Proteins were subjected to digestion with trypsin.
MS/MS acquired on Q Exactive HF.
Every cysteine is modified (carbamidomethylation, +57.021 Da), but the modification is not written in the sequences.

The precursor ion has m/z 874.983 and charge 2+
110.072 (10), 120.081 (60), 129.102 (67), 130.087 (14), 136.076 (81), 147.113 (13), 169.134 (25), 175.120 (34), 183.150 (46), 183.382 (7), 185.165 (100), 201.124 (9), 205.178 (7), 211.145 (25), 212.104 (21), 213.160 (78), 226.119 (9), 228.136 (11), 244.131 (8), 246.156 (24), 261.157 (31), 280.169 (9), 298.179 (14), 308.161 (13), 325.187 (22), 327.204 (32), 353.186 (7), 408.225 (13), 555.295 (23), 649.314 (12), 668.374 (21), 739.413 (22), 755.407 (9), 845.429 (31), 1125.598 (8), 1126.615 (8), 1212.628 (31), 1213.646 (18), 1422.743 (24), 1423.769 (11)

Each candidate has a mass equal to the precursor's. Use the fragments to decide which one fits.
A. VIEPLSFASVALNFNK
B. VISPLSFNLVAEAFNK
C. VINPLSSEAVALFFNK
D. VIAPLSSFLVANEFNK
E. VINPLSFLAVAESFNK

Choice C (VINPLSSEAVALFFNK). How many b and y ions match? 4 for A, 4 for B, 10 for C, 4 for D and 8 for E.

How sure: very strong, 99%
Peaks accounted for: 120.08 = imm F, 129.10 = y1-18, 130.09 = y1-17, 147.11 = y1, 183.15 = internal PL-28, 185.17 = a2, 201.12 = internal LS, 211.15 = internal PL, 212.10 = internal NP, 213.16 = b2, 228.14 = internal IN, 244.13 = y2-17, 261.16 = y2, 298.18 = internal PLS, 325.19 = internal INP, 327.20 = b3, 408.23 = y3, 555.30 = y4, 668.37 = y5, 739.41 = y6, 1125.60 = y10, 1212.63 = y11